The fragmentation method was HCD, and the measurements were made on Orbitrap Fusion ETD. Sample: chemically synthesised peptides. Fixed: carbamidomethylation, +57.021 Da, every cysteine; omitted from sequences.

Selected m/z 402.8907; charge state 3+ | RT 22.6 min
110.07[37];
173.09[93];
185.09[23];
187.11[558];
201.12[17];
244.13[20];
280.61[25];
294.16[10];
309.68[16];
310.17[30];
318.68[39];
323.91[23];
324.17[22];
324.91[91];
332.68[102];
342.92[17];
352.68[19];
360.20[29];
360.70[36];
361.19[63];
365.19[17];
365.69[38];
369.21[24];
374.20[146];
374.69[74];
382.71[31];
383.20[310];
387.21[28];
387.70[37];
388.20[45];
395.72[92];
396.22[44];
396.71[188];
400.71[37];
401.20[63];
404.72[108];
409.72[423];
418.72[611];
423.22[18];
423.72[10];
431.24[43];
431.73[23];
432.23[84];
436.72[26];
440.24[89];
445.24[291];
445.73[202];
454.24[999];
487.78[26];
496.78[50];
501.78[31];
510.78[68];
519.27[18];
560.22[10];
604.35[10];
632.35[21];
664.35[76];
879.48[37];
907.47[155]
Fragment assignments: 187.11 = y2, 664.35 = b5, 332.68 = b5 2+, 383.20 = b6 2+, 418.72 = b7 2+, 907.47 = b8, 454.24 = b8 2+, 510.78 = b9 2+, 324.17 = b5-NH3 2+, 374.20 = b6-H2O 2+, 374.69 = b6-NH3 2+, 409.72 = b7-H2O 2+, 445.24 = b8-H2O 2+, 445.73 = b8-NH3 2+, 501.78 = b9-H2O 2+, 879.48 = a8, 173.09 = int TA, 244.13 = int TAA, 110.07 = immonium H
Ranked matches: {"QERLHTAALPA": "99%"}
PTMs: none; Molecular formula: C52H87N17O16; Share of listed intensity explained: 72%; Backbone bonds with an ion: 5 of 10; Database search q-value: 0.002; Precursor neutral mass: 1205.650 Da; Order not fixed by the main ion series: Q1-H5, P10-A11